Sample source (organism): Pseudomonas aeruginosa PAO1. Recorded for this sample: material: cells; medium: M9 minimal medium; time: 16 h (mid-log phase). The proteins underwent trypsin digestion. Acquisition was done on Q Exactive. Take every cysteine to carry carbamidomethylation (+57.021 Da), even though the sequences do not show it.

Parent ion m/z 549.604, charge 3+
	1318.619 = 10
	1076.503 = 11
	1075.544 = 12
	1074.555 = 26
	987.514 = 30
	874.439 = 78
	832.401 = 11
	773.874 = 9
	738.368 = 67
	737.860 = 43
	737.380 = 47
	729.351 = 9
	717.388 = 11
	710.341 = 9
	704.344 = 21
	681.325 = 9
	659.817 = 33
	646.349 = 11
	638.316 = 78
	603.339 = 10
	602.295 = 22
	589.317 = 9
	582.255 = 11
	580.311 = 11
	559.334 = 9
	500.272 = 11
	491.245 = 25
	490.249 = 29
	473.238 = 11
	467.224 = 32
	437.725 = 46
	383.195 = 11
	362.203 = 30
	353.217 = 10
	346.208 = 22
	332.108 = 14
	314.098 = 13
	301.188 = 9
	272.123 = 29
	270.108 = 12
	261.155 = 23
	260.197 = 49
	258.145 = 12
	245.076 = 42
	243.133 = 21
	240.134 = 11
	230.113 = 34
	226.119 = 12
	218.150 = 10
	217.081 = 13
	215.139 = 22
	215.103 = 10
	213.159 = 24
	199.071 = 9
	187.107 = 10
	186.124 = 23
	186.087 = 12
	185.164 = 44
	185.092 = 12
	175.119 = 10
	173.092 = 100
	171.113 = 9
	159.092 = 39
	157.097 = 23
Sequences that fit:
* TAGVDESIHVFEGSAK 0.99
PTMs: none | Formula: C71H111N19O26 | Explained intensity: 61% | Bond coverage: 12 of 15 | Taxon: Pseudomonas aeruginosa | Precursor neutral mass: 1645.790 Da | Order not shown by the fragments: T1-A2, G13-S14, A15-K16
Peak annotations: 218.150 [y2], 362.203 [y4], 491.245 [y5], 638.316 [y6], 737.380 [y7], 874.439 [y8], 437.725 [y8^2+], 987.514 [y9], 1074.555 [y10], 602.295 [y11^2+], 1318.619 [y12], 659.817 [y12^2+], 737.860 [y14^2+], 173.092 [b2], 230.113 [b3], 473.238 [y5-18], 729.351 [y14-17^2+], 157.097 [int(GV)], 187.107 [int(VD-28)], 199.071 [int(ES-18)], 215.103 [int(VD)], 217.081 [int(ES)], 245.076 [int(DE)], 272.123 [int(GVD)], 314.098 [int(DES-18)], 332.108 [int(DES)], 467.224 [int(ESIH)], 738.368 [y14^2+ isotope]